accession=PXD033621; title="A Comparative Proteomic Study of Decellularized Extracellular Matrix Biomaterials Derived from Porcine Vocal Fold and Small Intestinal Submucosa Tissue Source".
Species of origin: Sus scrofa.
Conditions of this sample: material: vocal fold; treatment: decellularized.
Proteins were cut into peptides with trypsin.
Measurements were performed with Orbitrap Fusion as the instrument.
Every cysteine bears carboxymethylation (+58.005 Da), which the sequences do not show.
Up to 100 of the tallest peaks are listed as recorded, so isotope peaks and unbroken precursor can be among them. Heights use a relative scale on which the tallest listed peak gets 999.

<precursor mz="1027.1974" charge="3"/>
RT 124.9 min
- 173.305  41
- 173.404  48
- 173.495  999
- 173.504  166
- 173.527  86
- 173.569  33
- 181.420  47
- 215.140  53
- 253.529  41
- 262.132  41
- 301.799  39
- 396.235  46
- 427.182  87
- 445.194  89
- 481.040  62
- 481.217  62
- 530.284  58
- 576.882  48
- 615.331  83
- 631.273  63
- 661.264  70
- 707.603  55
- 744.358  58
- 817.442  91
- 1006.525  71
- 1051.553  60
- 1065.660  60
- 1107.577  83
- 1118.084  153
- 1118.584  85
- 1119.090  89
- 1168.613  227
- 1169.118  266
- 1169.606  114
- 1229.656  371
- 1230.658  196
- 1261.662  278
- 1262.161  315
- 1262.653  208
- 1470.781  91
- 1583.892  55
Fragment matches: 817.442: y8, 1229.656: y12, 615.331: y12²⁺, 1470.781: y14 +QI, 1583.892: y15 +I, 1118.084: y21²⁺, 1168.613: y22²⁺ +T, 1261.662: y23²⁺ +W, 445.194: b4, 744.358: b6 +LW, 427.182: b4-H2O, 215.140: a2, 1118.584: y21²⁺+i, 1119.090: y21²⁺+2i, 1169.118: y22²⁺+i, 1230.658: y12+i, 1262.161: y23²⁺+i, 1262.653: y23²⁺+2i
Sequences that fit:
1) LEDSLWTGLTDQHIQIPMAITAENLAAK (90%)
PTMs: none; Formula: C136H219N35O44S; Monoisotopic mass: 3078.5696 Da; Precursor error: +0.3 ppm; Intensity explained: 54%; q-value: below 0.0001; Taxon: Sus scrofa; Neutral mass: 3078.570 Da; Order not fixed by the main ion series: L1-S4, G8-H13, Q15-I16, P17-I20, T21-K28